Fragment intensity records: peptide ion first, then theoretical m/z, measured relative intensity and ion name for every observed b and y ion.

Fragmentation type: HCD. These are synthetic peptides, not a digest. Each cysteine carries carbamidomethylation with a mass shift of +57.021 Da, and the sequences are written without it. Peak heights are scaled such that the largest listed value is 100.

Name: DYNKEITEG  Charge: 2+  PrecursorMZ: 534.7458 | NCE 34
205.082 [27.8] [y2]
279.098 [50.0] [b2]
306.130 [36.1] [y3]
325.643 [5.6] [b5++]
393.140 [27.8] [b3]
419.214 [2.8] [y4]
432.709 [11.1] [b7++]
521.235 [30.6] [b4]
650.278 [100.0] [b5]
676.351 [19.4] [y6]
763.362 [55.6] [b6]
790.394 [41.7] [y7]
864.410 [22.2] [b7]

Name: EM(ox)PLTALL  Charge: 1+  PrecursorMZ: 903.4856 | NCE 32
245.186 [9.0] [y2]
277.085 [100.0] [b2]
374.138 [14.0] [b3]
417.271 [6.0] [y4]
487.222 [26.0] [b4]
588.270 [12.0] [b5]
627.408 [66.0] [y6]
659.307 [23.0] [b6]

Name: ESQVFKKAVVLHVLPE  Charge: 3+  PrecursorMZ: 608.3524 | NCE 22
148.060 [3.0] [y1]
245.113 [82.0] [y2]
358.197 [3.0] [y3]
509.290 [2.0] [b9++]
683.896 [4.0] [b12++]
733.430 [12.0] [b13++]
789.972 [100.0] [b14++]

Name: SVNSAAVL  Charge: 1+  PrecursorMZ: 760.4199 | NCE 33
187.108 [67.3] [b2]
301.151 [95.9] [b3]
388.183 [44.9] [b4]
459.220 [77.5] [b5]
530.257 [100.0] [b6]
629.325 [20.4] [b7]